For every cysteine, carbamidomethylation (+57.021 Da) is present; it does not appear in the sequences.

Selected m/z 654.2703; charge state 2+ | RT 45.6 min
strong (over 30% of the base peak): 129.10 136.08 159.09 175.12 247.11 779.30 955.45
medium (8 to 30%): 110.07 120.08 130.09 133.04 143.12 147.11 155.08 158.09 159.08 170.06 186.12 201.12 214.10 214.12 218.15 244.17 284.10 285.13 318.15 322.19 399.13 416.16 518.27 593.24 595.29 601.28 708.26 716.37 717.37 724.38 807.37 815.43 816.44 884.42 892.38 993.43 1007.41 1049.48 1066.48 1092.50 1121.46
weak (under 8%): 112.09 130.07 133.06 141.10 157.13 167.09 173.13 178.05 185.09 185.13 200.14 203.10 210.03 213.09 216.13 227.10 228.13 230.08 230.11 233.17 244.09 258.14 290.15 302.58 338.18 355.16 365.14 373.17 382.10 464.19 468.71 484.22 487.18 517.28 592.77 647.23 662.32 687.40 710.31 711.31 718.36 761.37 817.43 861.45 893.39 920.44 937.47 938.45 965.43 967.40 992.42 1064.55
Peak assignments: y_1 (175.12) | y_3 (464.19) | y_4 (593.24) | y_5 (708.26) | y_6 (779.30) | y_7 (892.38) | y_8 (1007.41) | y_9 (1121.46) | b_3 (416.16) | y_1-17 (158.09) | b_2-17 (284.10) | b_3-17 (399.13) | Imm-R-17 (112.09) | Imm-C(cam) (133.04) | Imm-W (159.09)
Proposed peptides: {"WNDIADECER": "near certain, 99%"}
Theoretical neutral mass: 1306.5248 Da | Intensity explained: 21% | Cleavages seen: 8 of 9 | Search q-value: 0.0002 | Measured neutral mass: 1306.526 Da | Residues the ladder does not order: C8-E9

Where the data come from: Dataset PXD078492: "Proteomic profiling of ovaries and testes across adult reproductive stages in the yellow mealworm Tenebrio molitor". organism=Tenebrio molitor. Experimental condition: material: ovary; time: 1 days post-eclosion. The enzyme used for digestion was trypsin. Setup: Q Exactive HF, HCD.